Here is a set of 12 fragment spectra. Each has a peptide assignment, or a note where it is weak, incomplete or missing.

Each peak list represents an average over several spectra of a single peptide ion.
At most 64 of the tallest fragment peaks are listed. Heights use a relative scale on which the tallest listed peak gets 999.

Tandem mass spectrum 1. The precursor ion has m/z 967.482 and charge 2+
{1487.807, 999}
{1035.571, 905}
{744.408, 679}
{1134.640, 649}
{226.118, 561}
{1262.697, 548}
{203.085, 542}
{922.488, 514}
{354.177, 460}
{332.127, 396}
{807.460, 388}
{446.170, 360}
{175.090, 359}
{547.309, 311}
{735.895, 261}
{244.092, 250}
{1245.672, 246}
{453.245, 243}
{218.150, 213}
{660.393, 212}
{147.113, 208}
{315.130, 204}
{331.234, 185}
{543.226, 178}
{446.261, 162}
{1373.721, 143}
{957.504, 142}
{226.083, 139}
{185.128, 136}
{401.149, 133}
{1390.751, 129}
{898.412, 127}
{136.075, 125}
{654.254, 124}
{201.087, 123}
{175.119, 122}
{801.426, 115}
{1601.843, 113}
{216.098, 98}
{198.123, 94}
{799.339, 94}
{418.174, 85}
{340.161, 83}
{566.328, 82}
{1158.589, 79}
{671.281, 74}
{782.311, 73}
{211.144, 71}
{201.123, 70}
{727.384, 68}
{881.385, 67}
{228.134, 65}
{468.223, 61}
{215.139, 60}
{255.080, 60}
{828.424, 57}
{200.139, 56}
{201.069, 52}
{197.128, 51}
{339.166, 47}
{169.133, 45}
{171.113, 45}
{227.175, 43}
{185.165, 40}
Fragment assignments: 147.113 [y1], 218.150 [y2], 331.234 [y3], 446.261 [y4], 547.309 [y5], 660.393 [y6], 807.460 [y7], 922.488 [y8], 1035.571 [y9], 1134.640 [y10], 1262.697 [y11], 1390.751 [y12], 1487.807 [y13], 744.408 [y13++], 203.085 [b2], 332.127 [b3], 200.139 [y2-H2O], 201.123 [y2-NH3], 1245.672 [y11-NH3], 1373.721 [y12-NH3], 735.895 [y13-NH3++], 654.254 [b6-H2O], 782.311 [b7-H2O], 881.385 [b8-H2O], 175.090 [a2], 185.128 [internal LA], 197.128 [internal LT-H2O], 198.123 [internal PQ-CO], 201.087 [internal AE], 215.139 [internal LT], 226.118 [internal PQ], 228.134 [internal QV], 354.177 [internal PQQ], 453.245 [internal PQQV], 566.328 [internal PQQVL]
Best hit: MAEN(+0.98)PQQVLDFLTDLAK
ID confidence: almost certain, 99%
Formula: C85H136N20O29S
Theoretical neutral mass: 1932.9503 Da
Explained intensity: 77%
From protein: Oligopeptidase A (prlC, P27298)
Position in protein: 287-303
Protein's organism: Escherichia coli

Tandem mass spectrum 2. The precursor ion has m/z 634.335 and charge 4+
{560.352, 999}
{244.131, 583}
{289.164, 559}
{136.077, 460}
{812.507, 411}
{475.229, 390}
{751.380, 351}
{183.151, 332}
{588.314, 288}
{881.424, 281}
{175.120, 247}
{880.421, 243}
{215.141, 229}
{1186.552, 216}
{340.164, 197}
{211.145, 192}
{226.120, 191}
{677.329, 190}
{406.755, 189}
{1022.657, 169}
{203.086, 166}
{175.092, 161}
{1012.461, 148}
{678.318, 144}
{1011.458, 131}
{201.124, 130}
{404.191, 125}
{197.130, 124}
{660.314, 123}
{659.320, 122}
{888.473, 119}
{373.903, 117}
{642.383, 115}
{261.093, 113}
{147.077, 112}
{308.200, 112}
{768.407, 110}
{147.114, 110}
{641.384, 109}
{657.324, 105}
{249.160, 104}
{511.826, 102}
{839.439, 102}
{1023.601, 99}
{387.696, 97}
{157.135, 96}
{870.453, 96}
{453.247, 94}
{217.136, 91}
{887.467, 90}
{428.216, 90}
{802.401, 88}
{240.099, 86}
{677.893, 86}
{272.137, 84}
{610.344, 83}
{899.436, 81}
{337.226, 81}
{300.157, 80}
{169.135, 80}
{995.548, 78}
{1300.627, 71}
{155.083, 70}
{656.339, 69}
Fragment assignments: 147.114 [y1], 768.407 [y7], 839.439 [y8], 203.086 [b2], 751.380 [y7-NH3], 175.092 [a2]
Best hit: MALNGTGIIQHLDFAIAEHINAGK
ID confidence: about even, 60%
Close rivals: another sequence or form (about even, 40%)

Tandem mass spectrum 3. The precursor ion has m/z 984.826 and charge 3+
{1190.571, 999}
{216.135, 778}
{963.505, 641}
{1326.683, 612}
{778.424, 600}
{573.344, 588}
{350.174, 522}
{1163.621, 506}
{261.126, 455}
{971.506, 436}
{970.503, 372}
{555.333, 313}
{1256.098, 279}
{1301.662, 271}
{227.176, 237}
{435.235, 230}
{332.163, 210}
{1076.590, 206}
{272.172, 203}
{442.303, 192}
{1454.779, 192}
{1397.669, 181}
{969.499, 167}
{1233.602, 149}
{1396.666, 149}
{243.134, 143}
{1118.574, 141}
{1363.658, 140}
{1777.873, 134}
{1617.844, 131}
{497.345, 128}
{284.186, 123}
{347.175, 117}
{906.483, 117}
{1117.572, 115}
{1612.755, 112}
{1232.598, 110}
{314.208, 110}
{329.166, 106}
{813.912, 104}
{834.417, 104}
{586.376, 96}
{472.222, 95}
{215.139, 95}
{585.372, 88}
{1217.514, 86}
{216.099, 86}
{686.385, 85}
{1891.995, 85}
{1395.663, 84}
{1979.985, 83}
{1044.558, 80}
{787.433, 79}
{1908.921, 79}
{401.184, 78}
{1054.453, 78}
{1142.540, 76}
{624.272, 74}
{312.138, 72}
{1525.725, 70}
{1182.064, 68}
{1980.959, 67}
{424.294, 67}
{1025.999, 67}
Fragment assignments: 272.172 [y2], 435.235 [y3], 778.424 [y6], 906.483 [y7], 963.505 [y8], 1076.590 [y9], 1163.621 [y10], 1326.683 [y11], 1454.779 [y12], 1617.844 [y13], 1777.873 [y14], 1908.921 [y15], 1025.999 [y17++], 1190.571 [y20++], 1256.098 [y21++], 1363.658 [y23++], 227.176 [b2], 314.208 [b3], 442.303 [b4], 573.344 [b5], 1044.558 [b10], 1182.064 [y20-NH3++], 424.294 [b4-H2O], 555.333 [b5-H2O], 216.135 [internal SK], 261.126 [internal YP], 329.166 [internal SKM-H2O], 347.175 [internal SKM], 401.184 [internal PTMA], 472.222 [internal PTMAA]
Best hit: LLSKMPTMAAMC(+57.02)YKYSIGQPFVYPR
ID confidence: almost certain, 99%
Formula: C135H210N32O34S4
Theoretical neutral mass: 2951.4570 Da
Explained intensity: 63%
From protein: Citrate synthase (gltA, P0ABH7)
Position in protein: 165-189
Protein's organism: Escherichia coli

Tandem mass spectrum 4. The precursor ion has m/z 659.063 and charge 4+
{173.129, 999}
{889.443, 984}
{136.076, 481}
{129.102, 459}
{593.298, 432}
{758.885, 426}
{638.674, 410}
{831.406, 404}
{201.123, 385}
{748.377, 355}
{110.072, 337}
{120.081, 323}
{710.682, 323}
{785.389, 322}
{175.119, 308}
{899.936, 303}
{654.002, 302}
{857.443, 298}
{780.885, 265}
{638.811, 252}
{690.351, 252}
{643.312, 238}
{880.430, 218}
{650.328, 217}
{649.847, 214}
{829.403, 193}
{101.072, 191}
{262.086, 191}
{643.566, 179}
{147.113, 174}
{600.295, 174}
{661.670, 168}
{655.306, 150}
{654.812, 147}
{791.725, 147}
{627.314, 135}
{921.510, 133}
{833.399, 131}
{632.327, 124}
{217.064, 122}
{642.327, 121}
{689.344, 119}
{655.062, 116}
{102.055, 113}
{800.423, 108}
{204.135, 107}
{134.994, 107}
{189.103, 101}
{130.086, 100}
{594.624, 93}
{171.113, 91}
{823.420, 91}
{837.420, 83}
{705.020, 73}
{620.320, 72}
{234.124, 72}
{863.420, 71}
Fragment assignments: 175.119 [y1], 780.885 [y13++], 831.406 [y14++], 899.936 [y15++], 600.295 [y15+++], 661.670 [y17+++], 710.682 [y18+++], 748.377 [y19+++], 829.403 [y21+++], 262.086 [b2], 654.812 [p-NH3++++], 101.072 [immonium Q], 102.055 [immonium E], 110.072 [immonium H], 655.062 [p-NH3++++ isotope], 655.306 [p-NH3++++ 2nd isotope]
Best hit: M(+15.99)NELM(+15.99)ALHTGQSLEQIERDTER
ID confidence: highly likely, 90%
Formula: C106H177N33O41S2
Theoretical neutral mass: 2632.2221 Da
Explained intensity: 28%
From protein: ATP-dependent Clp protease proteolytic subunit (clpP, P0A6G7)
Position in protein: 163-184
Protein's organism: Escherichia coli

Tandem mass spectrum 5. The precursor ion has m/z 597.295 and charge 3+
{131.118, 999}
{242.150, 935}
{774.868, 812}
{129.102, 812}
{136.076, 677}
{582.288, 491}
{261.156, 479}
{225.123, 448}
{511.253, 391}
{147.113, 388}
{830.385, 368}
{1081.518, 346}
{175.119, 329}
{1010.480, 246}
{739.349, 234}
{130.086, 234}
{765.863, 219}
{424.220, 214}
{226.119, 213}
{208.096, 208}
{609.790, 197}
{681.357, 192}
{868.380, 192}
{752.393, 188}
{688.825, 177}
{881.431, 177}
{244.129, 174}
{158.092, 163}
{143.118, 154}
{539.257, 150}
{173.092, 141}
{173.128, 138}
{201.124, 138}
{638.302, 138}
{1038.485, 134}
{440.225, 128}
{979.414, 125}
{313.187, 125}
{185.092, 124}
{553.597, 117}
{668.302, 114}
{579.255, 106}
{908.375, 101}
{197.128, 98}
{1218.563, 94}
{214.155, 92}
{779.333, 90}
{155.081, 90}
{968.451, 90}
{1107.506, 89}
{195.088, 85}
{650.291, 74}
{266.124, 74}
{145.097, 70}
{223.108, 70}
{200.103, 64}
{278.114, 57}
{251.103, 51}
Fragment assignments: 147.113 [y1], 261.156 [y2], 424.220 [y3], 511.253 [y4], 582.288 [y5], 681.357 [y6], 752.393 [y7], 881.431 [y8], 1010.480 [y9], 1081.518 [y10], 609.790 [y11++], 638.302 [y12++], 688.825 [y13++], 739.349 [y14++], 774.868 [y15++], 242.150 [b2], 313.187 [b3], 1038.485 [b10], 129.102 [y1-H2O], 130.086 [y1-NH3], 244.129 [y2-NH3], 765.863 [y15-H2O++], 830.385 [y16-NH3++], 225.123 [b2-NH3], 214.155 [a2], 145.097 [internal AT-CO], 155.081 [internal AT-H2O], 173.092 [internal AT], 195.088 [internal GH], 200.103 [internal QA], 223.108 [internal SY-CO], 251.103 [internal SY], 266.124 [internal GHA], 278.114 [internal YN], 136.076 [immonium Y]
Best hit: LQATTGHAEEAVASYNK
ID confidence: almost certain, 99%
Formula: C76H120N22O28
Theoretical neutral mass: 1788.8642 Da
Explained intensity: 70%
From protein: Cellulose synthase operon protein C (bcsC, P37650)
Position in protein: 121-137
Protein's organism: Escherichia coli

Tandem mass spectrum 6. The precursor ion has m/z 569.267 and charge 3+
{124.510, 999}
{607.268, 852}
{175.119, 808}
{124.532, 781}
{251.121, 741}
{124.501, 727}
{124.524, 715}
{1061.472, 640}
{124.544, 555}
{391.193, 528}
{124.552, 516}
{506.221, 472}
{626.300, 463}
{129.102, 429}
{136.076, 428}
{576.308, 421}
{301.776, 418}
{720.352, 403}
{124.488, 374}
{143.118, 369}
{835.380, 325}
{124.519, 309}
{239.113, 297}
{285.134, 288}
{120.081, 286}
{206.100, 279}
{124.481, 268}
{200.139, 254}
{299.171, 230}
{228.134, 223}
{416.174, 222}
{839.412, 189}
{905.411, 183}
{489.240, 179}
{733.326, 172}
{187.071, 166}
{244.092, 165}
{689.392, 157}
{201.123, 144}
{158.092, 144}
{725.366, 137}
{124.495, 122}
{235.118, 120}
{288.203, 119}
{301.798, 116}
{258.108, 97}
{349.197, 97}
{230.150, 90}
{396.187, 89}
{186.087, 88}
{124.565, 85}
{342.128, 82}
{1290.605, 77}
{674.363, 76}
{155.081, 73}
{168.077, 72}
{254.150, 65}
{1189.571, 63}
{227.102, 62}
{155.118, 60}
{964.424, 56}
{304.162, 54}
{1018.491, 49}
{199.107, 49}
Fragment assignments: 175.119 [y1], 304.162 [y2], 391.193 [y3], 506.221 [y4], 607.268 [y5], 720.352 [y6], 835.380 [y7], 964.424 [y8], 1061.472 [y9], 1189.571 [y10], 1290.605 [y11], 416.174 [b3], 158.092 [y1-NH3], 251.121 [a2], 342.128 [internal PED], 120.081 [immonium F]
Best hit: MFHTKPEDLTDSER
ID confidence: almost certain, 99%
Formula: C72H112N20O26S
Theoretical neutral mass: 1704.7777 Da
Explained intensity: 32%
From protein: S-adenosylmethionine decarboxylase proenzyme (speD, P0A7F6)
Position in protein: 228-241
Protein's organism: Escherichia coli

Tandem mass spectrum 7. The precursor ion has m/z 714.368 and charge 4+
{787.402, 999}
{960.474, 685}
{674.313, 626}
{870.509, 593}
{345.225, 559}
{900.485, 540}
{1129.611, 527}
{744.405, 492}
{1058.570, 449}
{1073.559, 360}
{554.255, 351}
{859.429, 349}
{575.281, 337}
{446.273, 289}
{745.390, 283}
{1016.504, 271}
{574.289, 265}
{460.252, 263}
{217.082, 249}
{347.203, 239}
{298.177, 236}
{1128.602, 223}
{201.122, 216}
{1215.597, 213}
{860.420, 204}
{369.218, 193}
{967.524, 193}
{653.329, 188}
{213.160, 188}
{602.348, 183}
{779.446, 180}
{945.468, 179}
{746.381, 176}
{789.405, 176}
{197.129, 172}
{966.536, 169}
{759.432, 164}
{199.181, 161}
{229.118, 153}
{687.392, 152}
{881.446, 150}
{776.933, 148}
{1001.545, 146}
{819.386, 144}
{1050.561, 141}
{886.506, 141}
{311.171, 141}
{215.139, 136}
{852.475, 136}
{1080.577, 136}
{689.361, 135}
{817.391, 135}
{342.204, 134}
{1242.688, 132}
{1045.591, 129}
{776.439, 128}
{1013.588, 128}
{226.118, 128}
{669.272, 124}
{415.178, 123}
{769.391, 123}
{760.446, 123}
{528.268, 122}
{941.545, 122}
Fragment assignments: 345.225 [y3], 460.252 [y4], 574.289 [y5], 744.405 [y7], 859.429 [y8], 960.474 [y9], 1073.559 [y10], 674.313 [b6], 787.402 [b7], 900.485 [b8], 1128.602 [b10], 769.391 [b7-H2O], 342.204 [internal ILD], 415.178 [internal DDAI], 860.420 [y8 isotope]
Best hit: MKDDAIIILDPVN(+0.98)QDVITDGLNN(+0.98)GIR
ID confidence: almost certain, 98%
Formula: C122H204N32O44S
Theoretical neutral mass: 2853.4430 Da
Explained intensity: 38%
From protein: Aspartate-semialdehyde dehydrogenase (asd, P0A9Q9)
Position in protein: 103-128
Protein's organism: Escherichia coli

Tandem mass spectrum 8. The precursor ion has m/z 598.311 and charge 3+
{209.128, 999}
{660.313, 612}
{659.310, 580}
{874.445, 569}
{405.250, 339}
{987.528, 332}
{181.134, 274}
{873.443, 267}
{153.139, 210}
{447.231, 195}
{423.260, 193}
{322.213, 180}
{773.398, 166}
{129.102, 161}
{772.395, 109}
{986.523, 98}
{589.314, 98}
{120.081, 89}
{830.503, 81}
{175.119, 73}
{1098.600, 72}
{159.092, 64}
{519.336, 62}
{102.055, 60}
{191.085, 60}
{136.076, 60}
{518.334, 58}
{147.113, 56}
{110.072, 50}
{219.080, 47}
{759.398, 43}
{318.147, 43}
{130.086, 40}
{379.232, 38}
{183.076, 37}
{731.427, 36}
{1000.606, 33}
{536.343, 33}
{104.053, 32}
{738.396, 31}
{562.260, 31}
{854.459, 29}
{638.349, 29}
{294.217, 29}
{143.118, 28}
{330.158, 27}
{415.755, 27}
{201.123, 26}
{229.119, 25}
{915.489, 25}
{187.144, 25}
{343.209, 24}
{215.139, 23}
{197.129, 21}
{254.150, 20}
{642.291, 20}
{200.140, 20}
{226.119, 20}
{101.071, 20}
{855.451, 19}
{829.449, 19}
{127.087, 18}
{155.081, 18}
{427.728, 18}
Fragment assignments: 147.113 [y1], 731.427 [y6], 830.503 [y7], 415.755 [y7++], 1000.606 [y9], 638.349 [y12++], 738.396 [y14++], 219.080 [b2], 318.147 [b3], 129.102 [y1-H2O], 130.086 [y1-NH3], 155.081 [b2-CH4SO], 254.150 [b3-CH4SO], 191.085 [a2], 102.055 [immonium E], 104.053 [immonium M]
Best hit: M(+15.99)AVAESGMGIVEDKVIK
ID confidence: highly likely, 90%
Formula: C76H133N19O26S2
Theoretical neutral mass: 1791.9111 Da
Explained intensity: 11%
From protein: Bifunctional aldehyde-alcohol dehydrogenase AdhE (adhE, P0A9Q7)
Position in protein: 52-68
Protein's organism: Escherichia coli

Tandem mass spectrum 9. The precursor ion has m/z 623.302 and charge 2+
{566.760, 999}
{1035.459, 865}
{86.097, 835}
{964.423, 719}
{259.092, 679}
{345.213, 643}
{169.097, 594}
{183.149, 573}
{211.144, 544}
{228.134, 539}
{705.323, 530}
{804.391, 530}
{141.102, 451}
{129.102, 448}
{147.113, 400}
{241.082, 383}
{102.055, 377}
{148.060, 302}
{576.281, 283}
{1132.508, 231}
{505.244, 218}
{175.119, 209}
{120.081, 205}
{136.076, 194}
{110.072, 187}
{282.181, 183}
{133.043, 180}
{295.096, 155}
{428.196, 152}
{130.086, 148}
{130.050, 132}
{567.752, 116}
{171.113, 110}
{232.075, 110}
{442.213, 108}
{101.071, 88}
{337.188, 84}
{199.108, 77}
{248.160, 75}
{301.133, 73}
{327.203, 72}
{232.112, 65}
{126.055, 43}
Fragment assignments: 147.113 [y1], 248.160 [y2], 345.213 [y3], 505.244 [y4], 576.281 [y5], 705.323 [y6], 804.391 [y7], 964.423 [y8], 1035.459 [y9], 1132.508 [y10], 566.760 [y10++], 211.144 [b2], 282.181 [b3], 442.213 [b4], 129.102 [y1-H2O], 130.086 [y1-NH3], 327.203 [y3-H2O], 183.149 [a2], 141.102 [internal PA-CO], 169.097 [internal PA], 171.113 [internal PT-CO], 199.108 [internal PT], 232.075 [internal AC(+57.02)], 428.196 [internal PAC(+57.02)V], 86.097 [immonium L/I], 102.055 [immonium E], 133.043 [immonium C(cam)]
Best hit: LPAC(+57.02)VEAC(+57.02)PTK
ID confidence: almost certain, 99%
Formula: C52H88N14O17S2
Theoretical neutral mass: 1244.5893 Da
Explained intensity: 75%
From protein: Protein NrfC (nrfC, P0AAK7)
Position in protein: 165-175
Protein's organism: Escherichia coli

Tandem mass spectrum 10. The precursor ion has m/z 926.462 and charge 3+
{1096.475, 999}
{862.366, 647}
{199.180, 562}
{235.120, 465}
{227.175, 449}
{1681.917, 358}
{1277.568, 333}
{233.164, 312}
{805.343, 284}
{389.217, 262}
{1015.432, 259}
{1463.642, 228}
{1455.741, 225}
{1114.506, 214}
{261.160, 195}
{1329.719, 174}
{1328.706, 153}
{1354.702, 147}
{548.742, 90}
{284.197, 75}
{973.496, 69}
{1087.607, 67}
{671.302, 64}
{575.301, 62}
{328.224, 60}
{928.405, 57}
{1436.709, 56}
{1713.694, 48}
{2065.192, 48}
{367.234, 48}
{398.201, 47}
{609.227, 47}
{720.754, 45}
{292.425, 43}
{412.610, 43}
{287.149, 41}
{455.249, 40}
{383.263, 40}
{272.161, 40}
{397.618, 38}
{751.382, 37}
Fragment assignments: 609.227 [y5], 805.343 [y7], 862.366 [y8], 1096.475 [y10], 548.742 [y10++], 227.175 [b2], 328.224 [b3], 1681.917 [b18], 367.234 [b4-H2O], 199.180 [a2], 235.120 [internal PH], 272.161 [internal LTG]
Best hit: LLTGPGGLAGHIGHTLADPHGPVC(+57.02)GC(+57.02)GR
ID confidence: highly likely, 90%
Formula: C118H189N39O35S2
Theoretical neutral mass: 2776.3650 Da
Explained intensity: 54%
From protein: N-acetylmannosamine kinase (nanK, P45425)
Position in protein: 143-170
Protein's organism: Escherichia coli

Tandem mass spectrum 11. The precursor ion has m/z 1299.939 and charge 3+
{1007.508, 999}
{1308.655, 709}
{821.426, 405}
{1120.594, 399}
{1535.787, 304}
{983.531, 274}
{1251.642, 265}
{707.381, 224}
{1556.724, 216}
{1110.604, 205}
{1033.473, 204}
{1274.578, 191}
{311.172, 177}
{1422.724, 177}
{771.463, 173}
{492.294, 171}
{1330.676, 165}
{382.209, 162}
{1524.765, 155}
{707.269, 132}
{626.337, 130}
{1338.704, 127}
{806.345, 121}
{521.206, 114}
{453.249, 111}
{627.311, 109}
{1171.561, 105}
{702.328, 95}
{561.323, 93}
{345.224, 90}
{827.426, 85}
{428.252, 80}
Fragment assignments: 345.224 [y3], 492.294 [y4], 707.381 [y7], 821.426 [y8], 1007.508 [y9], 1120.594 [y10], 1251.642 [y11], 1308.655 [y12], 1171.561 [y21++], 626.337 [b6], 1274.578 [b12], 1556.724 [b15], 827.426 [b8-NH3], 311.172 [internal PNV], 382.209 [internal PNVA], 453.249 [internal PNVAA], 521.206 [internal PYME], 707.269 [internal PYMEGE]
Best hit: LMPNVAAFNSDNPANPYMEGEVN(+0.98)LGMIWNGSAFVAR
ID confidence: about even, 40%
Close rivals: LMPNVAAFNSDNPAN(+0.98)PYMEGEVNLGMIWNGSAFVAR (less likely, 35%); LMPNVAAFN(+0.98)SDNPANPYMEGEVNLGMIWNGSAFVAR (less likely, 5%); another sequence or form (less likely, 20%)
The doubt is over which residue is modified.

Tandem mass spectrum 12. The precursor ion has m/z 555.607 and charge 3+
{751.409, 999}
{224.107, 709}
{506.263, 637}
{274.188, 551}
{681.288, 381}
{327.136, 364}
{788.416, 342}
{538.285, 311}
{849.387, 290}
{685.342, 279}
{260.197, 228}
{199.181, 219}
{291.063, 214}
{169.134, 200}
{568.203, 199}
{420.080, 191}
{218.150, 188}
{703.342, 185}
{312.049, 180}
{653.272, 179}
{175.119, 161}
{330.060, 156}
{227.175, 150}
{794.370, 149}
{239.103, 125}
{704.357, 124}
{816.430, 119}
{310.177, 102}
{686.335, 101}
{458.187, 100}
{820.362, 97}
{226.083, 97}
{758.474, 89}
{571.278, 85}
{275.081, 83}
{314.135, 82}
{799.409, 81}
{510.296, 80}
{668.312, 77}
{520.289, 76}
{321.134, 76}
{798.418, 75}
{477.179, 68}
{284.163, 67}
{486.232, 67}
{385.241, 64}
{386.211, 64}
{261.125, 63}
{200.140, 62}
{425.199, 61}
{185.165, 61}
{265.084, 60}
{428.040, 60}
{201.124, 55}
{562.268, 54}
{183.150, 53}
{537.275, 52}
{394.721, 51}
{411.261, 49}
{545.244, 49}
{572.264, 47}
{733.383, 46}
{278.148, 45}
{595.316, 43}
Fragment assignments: 175.119 [y1], 274.188 [y2], 653.272 [y5], 327.136 [y5++], 849.387 [y7], 425.199 [y7++], 227.175 [b2], 703.342 [b6], 816.430 [b7], 278.148 [y5-H3PO4++], 751.409 [y7-H3PO4], 411.261 [b4-H2O], 685.342 [b6-H2O], 798.418 [b7-H2O], 799.409 [b7-NH3], 199.181 [a2], 477.179 [internal TTC(+57.02)N], 686.335 [b6-H2O isotope], 704.357 [b6 isotope]
Best hit: LLTTC(+57.02)NIPVPS(+79.97)DVR
ID confidence: highly likely, 90%
Formula: C68H118N19O25PS
Theoretical neutral mass: 1663.8005 Da
Explained intensity: 40%
From protein: Phosphoglycerate kinase (pgk, P0A799)
Position in protein: 245-258
Protein's organism: Escherichia coli

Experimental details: Species: Escherichia coli. Fragmentation = HCD.